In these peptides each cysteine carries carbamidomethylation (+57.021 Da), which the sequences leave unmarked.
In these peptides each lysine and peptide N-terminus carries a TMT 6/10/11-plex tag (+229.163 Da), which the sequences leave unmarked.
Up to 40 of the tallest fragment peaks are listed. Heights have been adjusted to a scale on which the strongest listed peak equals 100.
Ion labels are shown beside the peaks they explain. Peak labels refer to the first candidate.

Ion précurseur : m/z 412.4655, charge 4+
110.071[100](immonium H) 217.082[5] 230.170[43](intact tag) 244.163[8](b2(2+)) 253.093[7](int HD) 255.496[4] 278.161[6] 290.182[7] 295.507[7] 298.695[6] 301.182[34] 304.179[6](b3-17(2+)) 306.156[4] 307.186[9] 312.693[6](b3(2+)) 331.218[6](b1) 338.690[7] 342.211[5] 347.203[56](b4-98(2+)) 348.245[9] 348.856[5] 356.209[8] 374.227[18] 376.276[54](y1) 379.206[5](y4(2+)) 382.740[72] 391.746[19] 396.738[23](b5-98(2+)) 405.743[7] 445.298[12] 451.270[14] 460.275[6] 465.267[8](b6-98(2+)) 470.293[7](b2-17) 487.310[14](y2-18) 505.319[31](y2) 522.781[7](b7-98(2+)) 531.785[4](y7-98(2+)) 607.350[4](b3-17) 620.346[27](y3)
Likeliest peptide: TRHS[Phospho]VHDEK (0.99)
Modified residues: phosphorylation on S4
Mass error: -0.9 ppm
Intensity explained: 61%
Protein: Uncharacterized protein (PF3D7_0508900, Q8I414)
Position in protein: 1738-1746
Residues whose order the peaks leave open: S4-V5

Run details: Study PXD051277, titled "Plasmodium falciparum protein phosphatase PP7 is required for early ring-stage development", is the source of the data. The sample originates from Plasmodium falciparum 3D7. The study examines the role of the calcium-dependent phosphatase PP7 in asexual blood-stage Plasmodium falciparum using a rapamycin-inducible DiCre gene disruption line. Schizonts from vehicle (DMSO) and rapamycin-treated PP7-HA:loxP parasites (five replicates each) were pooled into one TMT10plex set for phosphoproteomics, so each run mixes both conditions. The sample: strain: 3D7 DiCre PP7-HA:loxP; material: schizonts (saponin-lysed parasite pellet); medium: RPMI 1640 with Albumax II in human erythrocytes; extract: SMOAC phosphopeptide enrichment, basic reversed-phase fractionation; tmt channels: vehicle (DMSO) vs rapamycin-induced PP7 disruption, 5 each; fraction: fraction 4. Proteins were subjected to digestion with trypsin. The peptide ions were fragmented by HCD; the mass spectrometer was Orbitrap Eclipse.